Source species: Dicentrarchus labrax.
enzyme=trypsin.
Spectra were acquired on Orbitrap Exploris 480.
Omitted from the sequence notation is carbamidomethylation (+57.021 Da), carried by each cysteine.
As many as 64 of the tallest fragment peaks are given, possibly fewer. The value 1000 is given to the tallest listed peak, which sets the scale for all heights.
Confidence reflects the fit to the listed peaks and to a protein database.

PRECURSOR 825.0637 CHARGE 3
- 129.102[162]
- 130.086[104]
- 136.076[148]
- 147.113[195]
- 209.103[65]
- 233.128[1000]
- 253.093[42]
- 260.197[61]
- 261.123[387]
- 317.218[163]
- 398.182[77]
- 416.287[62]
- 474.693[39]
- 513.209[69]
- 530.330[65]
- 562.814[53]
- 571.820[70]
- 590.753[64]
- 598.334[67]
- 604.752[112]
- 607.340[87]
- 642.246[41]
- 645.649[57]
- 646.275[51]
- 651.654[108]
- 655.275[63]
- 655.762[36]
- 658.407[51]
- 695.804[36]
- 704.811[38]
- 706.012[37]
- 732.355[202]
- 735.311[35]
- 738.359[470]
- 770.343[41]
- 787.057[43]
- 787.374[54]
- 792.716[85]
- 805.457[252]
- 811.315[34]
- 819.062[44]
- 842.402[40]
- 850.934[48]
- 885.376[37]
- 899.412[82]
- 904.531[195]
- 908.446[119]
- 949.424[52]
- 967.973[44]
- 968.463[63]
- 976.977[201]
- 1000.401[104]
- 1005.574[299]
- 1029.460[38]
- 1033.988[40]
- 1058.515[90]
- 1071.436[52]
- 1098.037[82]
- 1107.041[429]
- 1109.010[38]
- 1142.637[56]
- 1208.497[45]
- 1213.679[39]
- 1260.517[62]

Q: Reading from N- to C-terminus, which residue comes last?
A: Lysine (K).

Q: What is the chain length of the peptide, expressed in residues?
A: A total of 21 residues.

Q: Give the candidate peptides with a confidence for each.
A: PYPYHDEKDDAHTVFQNVGLK
Probability correct: 99%

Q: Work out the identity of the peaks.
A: a2 (233.128), y19^3 (738.359), y19^2 (1107.041), b2 (261.123), y9 (1005.574), y7 (805.457), y17^2 (976.977), y8 (904.531), y1 (147.113), y3 (317.218), y1-H2O (129.102), Imm-Y (136.076), y16^2 (908.446), y1-NH3 (130.086), y18^2 (1058.515), y11^2 (607.340), y20^3 (792.716), y19-H2O^2 (1098.037), PYH internal (398.182), y10^2 (571.820), PYHD internal (513.209), y11-H2O^2 (598.334), AH internal (209.103), y5 (530.330), y17-NH3^2 (968.463), y4 (416.287), b10 (1260.517), y2 (260.197), y10 (1142.637), y10-H2O^2 (562.814), y15^2 (850.934), precursor-H2O^3 (819.062), y17-H2O^2 (967.973), HD internal (253.093), PYHDEK internal (770.343), y11 (1213.679), b17^2 (1029.460), y18^3 (706.012)